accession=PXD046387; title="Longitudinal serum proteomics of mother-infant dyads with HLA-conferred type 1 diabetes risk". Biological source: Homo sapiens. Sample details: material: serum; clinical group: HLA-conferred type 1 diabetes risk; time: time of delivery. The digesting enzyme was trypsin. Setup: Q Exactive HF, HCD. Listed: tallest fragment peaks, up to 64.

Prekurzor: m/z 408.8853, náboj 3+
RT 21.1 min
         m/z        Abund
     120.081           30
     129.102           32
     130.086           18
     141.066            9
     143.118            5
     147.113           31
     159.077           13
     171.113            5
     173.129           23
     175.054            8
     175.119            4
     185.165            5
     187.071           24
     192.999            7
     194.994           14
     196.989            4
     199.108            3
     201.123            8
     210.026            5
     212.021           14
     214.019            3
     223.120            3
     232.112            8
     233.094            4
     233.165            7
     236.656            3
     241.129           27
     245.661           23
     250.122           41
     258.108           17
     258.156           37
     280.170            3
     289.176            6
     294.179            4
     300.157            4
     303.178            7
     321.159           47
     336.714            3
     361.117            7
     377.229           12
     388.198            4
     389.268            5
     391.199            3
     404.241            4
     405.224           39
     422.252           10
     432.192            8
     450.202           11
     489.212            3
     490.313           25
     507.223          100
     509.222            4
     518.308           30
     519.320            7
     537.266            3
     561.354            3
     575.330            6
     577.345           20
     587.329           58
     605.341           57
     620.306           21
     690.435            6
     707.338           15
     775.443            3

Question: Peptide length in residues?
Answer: Length: 11 residues.

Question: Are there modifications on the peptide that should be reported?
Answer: No modifications to list.

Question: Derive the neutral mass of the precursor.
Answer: 1223.634 Da, from (m/z − 1.00728) × 3.

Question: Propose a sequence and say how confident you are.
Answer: TRFISLGEACK
How sure: secure

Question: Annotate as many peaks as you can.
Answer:
  120.08 Imm-F
  129.10 y_1-H2O+
  130.09 y_1-NH3+
  143.12 internal-LG-CO
  147.11 y_1+
  159.08 internal-GE-CO
  171.11 internal-LG
  173.13 internal-IS-CO
  175.05 internal-AC
  187.07 internal-GE
  201.12 internal-IS
  232.11 y_2-H2O+
  233.09 y_2-NH3+
  241.13 b_2-NH3+
  250.12 y_2+
  258.11 internal-GEA
  258.16 b_2+
  300.16 internal-LGE
  321.16 y_3+
  361.12 internal-GEAC
  377.23 a_3+
  388.20 b_3-NH3+
  405.22 b_3+
  432.19 y_4-H2O+
  450.20 y_4+
  489.21 y_5-H2O+
  490.31 a_4+
  507.22 y_5+
  518.31 b_4+
  577.35 a_5+
  587.33 b_5-H2O+
  605.34 b_5+
  620.31 y_6+
  707.34 y_7+
  775.44 b_7+

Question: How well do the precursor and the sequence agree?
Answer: The computed m/z is 408.8850; the error is therefore +0.7 ppm.

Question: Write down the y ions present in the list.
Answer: y1, y2, y3, y4, y5, y6 and y7.

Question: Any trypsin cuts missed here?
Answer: Yes; the enzyme missed 1, after R2.

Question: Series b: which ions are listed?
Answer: b2, b3, b4, b5 and b7.